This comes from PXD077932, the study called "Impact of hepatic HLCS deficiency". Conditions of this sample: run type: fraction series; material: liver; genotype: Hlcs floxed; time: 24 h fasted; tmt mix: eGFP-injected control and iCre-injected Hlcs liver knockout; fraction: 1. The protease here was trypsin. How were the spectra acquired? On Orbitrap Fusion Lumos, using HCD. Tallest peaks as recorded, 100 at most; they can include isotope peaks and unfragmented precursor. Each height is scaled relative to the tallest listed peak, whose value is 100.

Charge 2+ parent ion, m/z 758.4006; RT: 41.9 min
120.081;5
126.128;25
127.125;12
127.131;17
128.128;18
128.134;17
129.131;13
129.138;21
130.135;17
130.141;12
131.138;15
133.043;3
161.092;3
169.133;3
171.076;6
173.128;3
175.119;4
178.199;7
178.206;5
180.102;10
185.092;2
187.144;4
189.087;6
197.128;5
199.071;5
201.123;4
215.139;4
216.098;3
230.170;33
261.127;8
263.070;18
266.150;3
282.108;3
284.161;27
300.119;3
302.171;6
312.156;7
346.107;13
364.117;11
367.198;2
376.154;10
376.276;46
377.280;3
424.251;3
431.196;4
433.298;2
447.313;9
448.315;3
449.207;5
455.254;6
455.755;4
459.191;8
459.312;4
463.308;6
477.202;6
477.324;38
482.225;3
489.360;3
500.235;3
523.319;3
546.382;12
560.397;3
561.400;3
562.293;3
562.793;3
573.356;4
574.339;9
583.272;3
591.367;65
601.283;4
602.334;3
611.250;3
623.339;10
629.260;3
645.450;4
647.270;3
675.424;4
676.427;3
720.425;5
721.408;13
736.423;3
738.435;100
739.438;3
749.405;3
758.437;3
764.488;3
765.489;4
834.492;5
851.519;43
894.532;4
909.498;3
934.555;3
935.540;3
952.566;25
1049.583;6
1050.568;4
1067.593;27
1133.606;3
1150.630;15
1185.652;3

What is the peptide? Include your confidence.
* STLM[Oxidation]DTLFNTK[TMT6plex]	0.99

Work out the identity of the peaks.
Imm-F	120.081
tag reporter	126.128
tag reporter	127.125
tag reporter	127.131
tag reporter	128.128
tag reporter	128.134
tag reporter	129.131
tag reporter	129.138
tag reporter	130.135
tag reporter	130.141
tag reporter	131.138
a2	161.092
b2-H2O	171.076
TL-CO internal	187.144
b2	189.087
TL-H2O internal	197.128
TL internal	215.139
NT internal	216.098
tag ion	230.170
LM[Oxidation] internal	261.127
M[Oxidation]D internal	263.070
b3-H2O	284.161
b3	302.171
M[Oxidation]DT-H2O internal	346.107
M[Oxidation]DT internal	364.117
LM[Oxidation]D internal	376.154
y1	376.276
y1 isotope	377.280
b4-H2O	431.196
b4	449.207
y2-H2O	459.312
TLM[Oxidation]D internal	477.202
y2	477.324
b5-CH4SO	500.235
y3-H2O	573.356
y3-NH3	574.339
y3	591.367
b6-CH4SO	601.283
b6-H2O	647.270
y4-H2O	720.425
y4-NH3	721.408
y4	738.435
y4 isotope	739.438
y5-NH3	834.492
y5	851.519
y6-H2O	934.555
y6-NH3	935.540
y6	952.566
y7-H2O	1049.583
y7-NH3	1050.568
y7	1067.593
y8-CH4SO	1150.630

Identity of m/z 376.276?
At m/z 376.276 the ion is y1, which denotes the last residue (K), charge 1+.

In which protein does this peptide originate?
Septin-6 (Septin6, Q9R1T4), residues 56 to 66; it is shared, with other genes numbering 1.

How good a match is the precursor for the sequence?
The calculated m/z comes out at 758.3999, for an error of +0.9 ppm.